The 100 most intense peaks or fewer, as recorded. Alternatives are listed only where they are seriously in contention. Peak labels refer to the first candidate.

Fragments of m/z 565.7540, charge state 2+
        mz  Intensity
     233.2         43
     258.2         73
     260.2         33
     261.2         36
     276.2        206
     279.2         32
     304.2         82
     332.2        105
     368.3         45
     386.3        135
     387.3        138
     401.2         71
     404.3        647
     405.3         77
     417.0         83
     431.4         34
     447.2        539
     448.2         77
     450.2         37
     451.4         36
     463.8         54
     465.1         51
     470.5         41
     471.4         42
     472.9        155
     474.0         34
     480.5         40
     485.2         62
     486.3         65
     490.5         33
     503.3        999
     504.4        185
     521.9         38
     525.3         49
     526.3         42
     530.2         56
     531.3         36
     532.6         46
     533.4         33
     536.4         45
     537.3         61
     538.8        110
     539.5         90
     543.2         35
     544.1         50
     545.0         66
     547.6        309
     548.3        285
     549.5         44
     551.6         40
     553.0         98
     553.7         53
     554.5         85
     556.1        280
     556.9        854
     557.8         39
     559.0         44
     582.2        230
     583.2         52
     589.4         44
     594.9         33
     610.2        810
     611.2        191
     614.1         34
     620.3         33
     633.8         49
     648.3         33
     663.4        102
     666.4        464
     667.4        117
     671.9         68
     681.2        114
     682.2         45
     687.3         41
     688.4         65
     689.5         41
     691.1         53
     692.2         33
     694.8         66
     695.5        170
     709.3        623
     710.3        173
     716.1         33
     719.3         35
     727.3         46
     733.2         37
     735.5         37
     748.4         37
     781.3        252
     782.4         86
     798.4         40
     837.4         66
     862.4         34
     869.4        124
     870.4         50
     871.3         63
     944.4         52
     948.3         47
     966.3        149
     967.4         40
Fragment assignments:
276.2: y2 +EK
404.3: y3 +Q
503.3: y4 +V
666.4: y5 +Y
781.3: y6 +D
944.4: y7 +Y
472.9: y7 2+
727.3: b6
258.2: y2-H2O
386.3: y3-H2O
486.3: y4-NH3
648.3: y5-H2O
332.2: b3-H2O
447.2: b4-H2O
610.2: b5-H2O
709.3: b6-H2O
837.4: b7-H2O
966.3: b8-H2O
556.9: p-H2O 2+
405.3: y3 isotope
448.2: b4-H2O isotope
504.4: y4 isotope
611.2: b5-H2O isotope
667.4: y5 isotope
710.3: b6-H2O isotope
782.4: y6 isotope
Sequence: EGYDYVQEK
Conf.: near certain
Mods: none
Elemental formula: C50H71N11O19
Intensity explained: 59%
Measured neutral mass: 1129.493 Da
Order not fixed by the main ion series: E1-G2, E8-K9

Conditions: This one is from Magallana gigas. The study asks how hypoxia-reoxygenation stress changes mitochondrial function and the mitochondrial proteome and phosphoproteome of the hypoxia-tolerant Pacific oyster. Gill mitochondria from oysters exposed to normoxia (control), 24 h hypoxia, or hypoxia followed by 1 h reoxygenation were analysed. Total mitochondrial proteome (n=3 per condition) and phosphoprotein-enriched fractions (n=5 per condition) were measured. Recorded for this sample: material: gill mitochondria; extract: phosphoprotein-enriched mitochondrial proteins. The peptides result from digestion with trypsin. Expect fragment mass errors of up to 0.5 m/z.